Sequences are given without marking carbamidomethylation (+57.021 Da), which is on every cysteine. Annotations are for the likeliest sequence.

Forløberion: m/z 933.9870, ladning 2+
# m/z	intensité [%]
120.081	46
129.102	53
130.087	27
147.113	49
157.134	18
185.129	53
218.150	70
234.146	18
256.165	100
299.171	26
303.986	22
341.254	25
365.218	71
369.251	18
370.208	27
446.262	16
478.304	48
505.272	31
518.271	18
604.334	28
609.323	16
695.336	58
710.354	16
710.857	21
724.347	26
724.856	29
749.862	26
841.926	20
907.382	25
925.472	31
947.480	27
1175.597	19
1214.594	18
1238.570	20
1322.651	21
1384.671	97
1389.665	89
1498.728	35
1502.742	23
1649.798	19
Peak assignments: y1 at 147.113, y2 at 218.150, y3 at 365.218, y4 at 478.304, y13 at 1384.671, y14 at 1498.728, y14^2+ at 749.862, y16^2+ at 841.926, b2 at 185.129, b3 at 256.165, b4 at 369.251, b14 at 1389.665, b15 at 1502.742, y1-H2O at 129.102, y1-NH3 at 130.087, a2 at 157.134, a4 at 341.254, p-NH3^2+ at 925.472, int ALN at 299.171, int AALN at 370.208, Imm-F at 120.081
Best candidate: LAALNPESNTAGLDIFAK and a sodium ion in place of a proton (+21.982 Da), position not fixed by the fragments
Posterior probability: 40%
Could also be: none

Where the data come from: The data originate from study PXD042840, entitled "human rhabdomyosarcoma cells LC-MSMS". The sample originates from Homo sapiens. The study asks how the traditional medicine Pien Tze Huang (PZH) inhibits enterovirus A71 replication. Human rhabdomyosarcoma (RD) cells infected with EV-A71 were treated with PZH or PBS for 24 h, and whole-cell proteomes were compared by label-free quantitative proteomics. Experimental condition: run type: blank. Digest: trypsin. Peptides were fragmented with HCD and the spectra were recorded on Q Exactive HF.